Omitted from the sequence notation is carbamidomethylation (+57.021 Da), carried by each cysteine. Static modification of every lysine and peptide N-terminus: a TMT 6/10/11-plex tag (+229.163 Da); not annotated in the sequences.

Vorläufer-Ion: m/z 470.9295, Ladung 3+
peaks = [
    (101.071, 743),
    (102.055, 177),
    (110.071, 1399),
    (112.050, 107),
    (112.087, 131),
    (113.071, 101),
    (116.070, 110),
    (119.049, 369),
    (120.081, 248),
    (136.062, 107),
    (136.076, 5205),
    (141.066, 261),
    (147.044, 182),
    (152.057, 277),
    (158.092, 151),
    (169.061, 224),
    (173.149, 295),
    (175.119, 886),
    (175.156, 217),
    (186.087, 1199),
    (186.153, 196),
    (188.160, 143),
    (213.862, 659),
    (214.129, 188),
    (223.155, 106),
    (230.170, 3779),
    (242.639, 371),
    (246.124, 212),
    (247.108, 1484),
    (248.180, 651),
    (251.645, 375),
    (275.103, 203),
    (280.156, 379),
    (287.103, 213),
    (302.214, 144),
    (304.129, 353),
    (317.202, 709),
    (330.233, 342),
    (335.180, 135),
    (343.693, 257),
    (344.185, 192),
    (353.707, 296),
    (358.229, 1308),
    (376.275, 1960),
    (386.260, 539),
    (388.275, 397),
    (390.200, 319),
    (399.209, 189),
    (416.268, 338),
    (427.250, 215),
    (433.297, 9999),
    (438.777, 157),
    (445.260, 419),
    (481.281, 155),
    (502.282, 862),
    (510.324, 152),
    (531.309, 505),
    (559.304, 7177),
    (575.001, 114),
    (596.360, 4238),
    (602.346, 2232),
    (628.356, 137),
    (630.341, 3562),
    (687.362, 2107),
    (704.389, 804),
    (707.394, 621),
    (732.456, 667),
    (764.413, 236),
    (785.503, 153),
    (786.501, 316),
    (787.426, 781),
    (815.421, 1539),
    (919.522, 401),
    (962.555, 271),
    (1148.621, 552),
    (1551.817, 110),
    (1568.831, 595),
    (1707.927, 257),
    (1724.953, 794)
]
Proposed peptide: QSGGAGQYGK
Probability: 99%
PTMs: only the fixed ones; Calculated mass: 1409.7669 Da; Error: -0.1 ppm; Intensity explained: 72%; Bonds covered: 9 of 9; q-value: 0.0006; From protein: Elongation factor G, mitochondrial (GFM1, Q96RP9); Residues: 542-551; Taxon: Homo sapiens; Observed mass: 1409.767 Da; Order taken from the database: none
Assigned peaks: 433.297 (y2); 559.304 (b4); 136.076 (immonium Y); 596.360 (y3); 230.170 (intact tag); 630.341 (b5); 602.346 (a5); 687.362 (b6); 376.275 (y1); 815.421 (b7); 358.229 (b1); 186.087 (internal-GQ); 502.282 (b3); 787.426 (a7); 101.071 (immonium Q); 707.394 (y4-NH3); 531.309 (a4); 445.260 (b2); 330.233 (a1); 416.268 (y2-NH3); 764.413 (y5-NH3); 427.250 (b2-H2O); 158.092 (internal-GQ-CO)

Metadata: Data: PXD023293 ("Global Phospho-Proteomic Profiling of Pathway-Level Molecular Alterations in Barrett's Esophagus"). organism=Homo sapiens. Digest: trypsin. For these measurements the instrument was Q Exactive HF-X. Note that fragments of known charge are reported as if singly charged.